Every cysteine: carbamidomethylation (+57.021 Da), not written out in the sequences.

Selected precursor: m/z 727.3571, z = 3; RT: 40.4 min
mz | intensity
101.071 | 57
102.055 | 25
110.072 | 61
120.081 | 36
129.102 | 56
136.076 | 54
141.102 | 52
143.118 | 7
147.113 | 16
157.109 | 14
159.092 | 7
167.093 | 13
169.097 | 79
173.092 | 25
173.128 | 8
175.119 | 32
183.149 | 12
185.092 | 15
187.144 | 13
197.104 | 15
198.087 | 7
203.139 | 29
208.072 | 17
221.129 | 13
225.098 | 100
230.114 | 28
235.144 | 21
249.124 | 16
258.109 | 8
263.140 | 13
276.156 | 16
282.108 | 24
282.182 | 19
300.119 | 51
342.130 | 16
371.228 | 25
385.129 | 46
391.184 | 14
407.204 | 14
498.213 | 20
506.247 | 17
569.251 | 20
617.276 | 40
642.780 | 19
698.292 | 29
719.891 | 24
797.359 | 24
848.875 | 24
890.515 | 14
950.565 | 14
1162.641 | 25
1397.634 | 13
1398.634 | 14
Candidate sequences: {"SHCIAEVKEDDLPSDLPALA": 0.99}
Mods: only the fixed ones
Theoretical neutral mass: 2179.0467 Da
Cleavages seen: 11 of 19
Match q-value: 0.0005
Protein: Albumin (ALB, P35747)
Location: 310-329
Precursor neutral mass: 2179.049 Da
Stretches of unproven order: S1-H2, K8-D11, P13-D15, P17-A18, L19-A20
Ions assigned: immonium E (102.055); immonium H (110.072); a2 (197.104); y2 (203.139); b2 (225.098); internal-PSD-H2O (282.108); internal-LPA (282.182); internal-PSD (300.119); y4 (371.228); b3 (385.129); b4 (498.213); b5 (569.251); b11²⁺ (642.780); b6 (698.292); b7 (797.359); b15²⁺ (848.875); b12 (1397.634); b12 iso1 (1398.634)

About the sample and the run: The sample originates from Equus caballus. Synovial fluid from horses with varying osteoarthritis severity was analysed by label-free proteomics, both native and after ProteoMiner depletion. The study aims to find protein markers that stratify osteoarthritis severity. Experimental condition: material: synovial fluid; extract: native (no depletion). Cleaved with trypsin. Acquisition instrument: Q Exactive.